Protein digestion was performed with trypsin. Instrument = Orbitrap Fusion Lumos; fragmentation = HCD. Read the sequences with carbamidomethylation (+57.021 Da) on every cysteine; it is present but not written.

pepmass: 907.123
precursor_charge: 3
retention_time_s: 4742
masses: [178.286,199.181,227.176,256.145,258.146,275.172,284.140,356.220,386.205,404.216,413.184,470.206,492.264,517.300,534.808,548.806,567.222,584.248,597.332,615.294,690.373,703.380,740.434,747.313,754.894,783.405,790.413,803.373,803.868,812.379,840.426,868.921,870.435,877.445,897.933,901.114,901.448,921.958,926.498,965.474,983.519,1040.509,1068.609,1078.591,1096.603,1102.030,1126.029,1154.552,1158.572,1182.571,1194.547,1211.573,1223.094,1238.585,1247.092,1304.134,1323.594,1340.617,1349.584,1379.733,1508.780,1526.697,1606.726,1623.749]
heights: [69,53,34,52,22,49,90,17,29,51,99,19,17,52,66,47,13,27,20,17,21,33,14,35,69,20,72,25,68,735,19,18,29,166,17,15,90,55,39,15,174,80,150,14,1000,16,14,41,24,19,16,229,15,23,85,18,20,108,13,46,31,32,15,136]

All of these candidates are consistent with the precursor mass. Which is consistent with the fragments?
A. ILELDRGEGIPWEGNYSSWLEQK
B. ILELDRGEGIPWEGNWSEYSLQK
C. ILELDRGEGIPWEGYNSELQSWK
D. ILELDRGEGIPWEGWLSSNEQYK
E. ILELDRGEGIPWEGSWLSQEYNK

A, peptide ILELDRGEGIPWEGNYSSWLEQK.

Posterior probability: 99%
Peak assignments: 1096.603 b10; 812.379 y13(2+); 1211.573 y10; 983.519 b9; 877.445 y7; 1068.609 a10; 1623.749 y13; 1340.617 y11; 413.184 int(PWE); 284.140 int(PW); 901.448 parent-NH3(3+); 1247.092 y21(2+); 1040.509 y8; 790.413 y6; 754.894 b13(2+); 803.868 y13-NH3(2+); 921.958 b16(2+); 199.181 a2; 517.300 y4; 256.145 int(PW-CO); 404.216 y3; 275.172 y2; 548.806 b10(2+); 1379.733 b12; 1154.552 y9; 926.498 b8; 747.313 int(PWEGNY); 227.176 b2; 703.380 y5; 1526.697 y12; 1508.780 b13; 386.205 y3-H2O; 584.248 int(PWEGN); 803.373 y13-H2O(2+); 1158.572 b20(2+); 1238.585 y21-NH3(2+); 258.146 y2-NH3; 690.373 b12(2+); 783.405 b14(2+); 1323.594 y11-NH3; 597.332 b11(2+); 1182.571 y20(2+); 840.426 b15(2+); 470.206 int(PWEG); 868.921 y14(2+); 492.264 b9(2+); 356.220 b3; 1102.030 b19(2+); 1194.547 y10-NH3; 1223.094 b21(2+); 1606.726 y13-NH3; 965.474 b17(2+); 901.114 parent-H2O(3+); 1078.591 b10-H2O; 1126.029 y19(2+); 740.434 b6